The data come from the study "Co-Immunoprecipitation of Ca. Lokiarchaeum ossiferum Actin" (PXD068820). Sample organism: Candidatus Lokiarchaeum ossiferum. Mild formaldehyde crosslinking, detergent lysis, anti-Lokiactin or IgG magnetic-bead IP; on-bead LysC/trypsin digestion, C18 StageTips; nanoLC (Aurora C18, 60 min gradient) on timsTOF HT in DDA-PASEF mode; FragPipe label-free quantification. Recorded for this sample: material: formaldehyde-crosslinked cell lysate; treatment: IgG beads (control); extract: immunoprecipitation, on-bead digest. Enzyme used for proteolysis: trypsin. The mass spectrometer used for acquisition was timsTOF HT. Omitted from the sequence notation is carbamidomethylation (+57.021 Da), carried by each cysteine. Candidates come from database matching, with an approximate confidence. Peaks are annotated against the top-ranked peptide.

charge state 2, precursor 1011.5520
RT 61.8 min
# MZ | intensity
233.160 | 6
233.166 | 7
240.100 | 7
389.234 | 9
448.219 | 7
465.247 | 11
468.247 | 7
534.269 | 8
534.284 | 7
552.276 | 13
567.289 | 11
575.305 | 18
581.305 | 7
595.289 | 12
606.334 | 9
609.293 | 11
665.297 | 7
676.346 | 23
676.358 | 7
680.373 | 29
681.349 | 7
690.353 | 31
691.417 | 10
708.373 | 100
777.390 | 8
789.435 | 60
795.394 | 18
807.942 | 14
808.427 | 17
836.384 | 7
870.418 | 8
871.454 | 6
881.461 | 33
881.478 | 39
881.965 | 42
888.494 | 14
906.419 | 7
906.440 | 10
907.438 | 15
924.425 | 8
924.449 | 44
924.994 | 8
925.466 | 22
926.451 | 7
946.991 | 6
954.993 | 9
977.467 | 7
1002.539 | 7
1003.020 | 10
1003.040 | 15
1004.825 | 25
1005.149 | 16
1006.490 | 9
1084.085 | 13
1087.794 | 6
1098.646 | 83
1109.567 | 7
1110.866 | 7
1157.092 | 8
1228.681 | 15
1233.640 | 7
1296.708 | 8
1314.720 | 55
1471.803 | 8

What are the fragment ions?
389.234 [y3], 575.305 [y5], 676.346 [y6], 789.435 [y7], 888.494 [y8], 1098.646 [y10], 1314.720 [y12], 807.942 [y16++], 881.461 [y17++], 954.993 [y18++], 465.247 [b4], 552.276 [b5], 609.293 [b6], 708.373 [b7], 795.394 [b8], 924.449 [b9], 1233.640 [b12], 871.454 [y8-NH3], 1296.708 [y12-H2O], 534.269 [b5-H2O], 690.353 [b7-H2O], 777.390 [b8-H2O], 906.440 [b9-H2O], 233.166 [a2], 581.305 [a6], 680.373 [a7], 1002.539 [prec-H2O++], 1003.020 [prec-NH3++], 881.965 [y17++ 13C], 1003.040 [prec-H2O++ 13C]

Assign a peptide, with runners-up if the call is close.
IFFGSGVSEPLVLTGELEK, near certain, 99%

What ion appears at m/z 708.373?
Assignment for m/z 708.373: b7, i.e. the first 7 residues (IFFGSGV), charge 1+.

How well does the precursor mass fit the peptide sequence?
The error is +8.6 ppm, given a calculated m/z of 1011.5433.

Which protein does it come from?
Butyrate:acetyl-CoA coenzyme A-transferase (NEF87_002311, A0ABY6HRH6), residues 33 to 51.

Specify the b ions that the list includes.
b4, b5, b6, b7, b8, b9 and b12.